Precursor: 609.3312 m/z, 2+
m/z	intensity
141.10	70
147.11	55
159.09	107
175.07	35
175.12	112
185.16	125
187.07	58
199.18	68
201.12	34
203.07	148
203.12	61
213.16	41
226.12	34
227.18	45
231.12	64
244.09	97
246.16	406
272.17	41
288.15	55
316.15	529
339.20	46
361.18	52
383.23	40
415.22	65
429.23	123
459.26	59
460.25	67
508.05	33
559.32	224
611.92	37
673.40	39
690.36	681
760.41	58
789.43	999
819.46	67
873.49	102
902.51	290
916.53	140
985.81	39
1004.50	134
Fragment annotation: 175.12: y1, 246.16: y2, 361.18: y3, 460.25: y4, 559.32: y5, 690.36: y6, 789.43: y7, 902.51: y8, 203.07: b2, 316.15: b3, 429.23: b4, 175.07: a2, 288.15: a3, 185.16: internal IV-CO, 187.07: internal DA, 199.18: internal LI-CO, 203.12: internal VM-CO, 213.16: internal IV, 227.18: internal LI, 231.12: internal VM
Putative peptide: SDLIVMVVDAR (very high, 99%)
Modifications: none; Elemental formula: C52H92N14O17S; Error: -0.6 ppm; Intensity explained: 76%; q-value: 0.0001; Observed mass: 1216.648 Da; Order not fixed by the main ion series: S1-D2

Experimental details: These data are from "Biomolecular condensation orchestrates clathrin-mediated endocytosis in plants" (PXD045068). The sample derives from Arabidopsis thaliana. Experimental condition: strain: PSB-D; material: cell suspension culture. Proteins were digested with trypsin. Run on Q Exactive.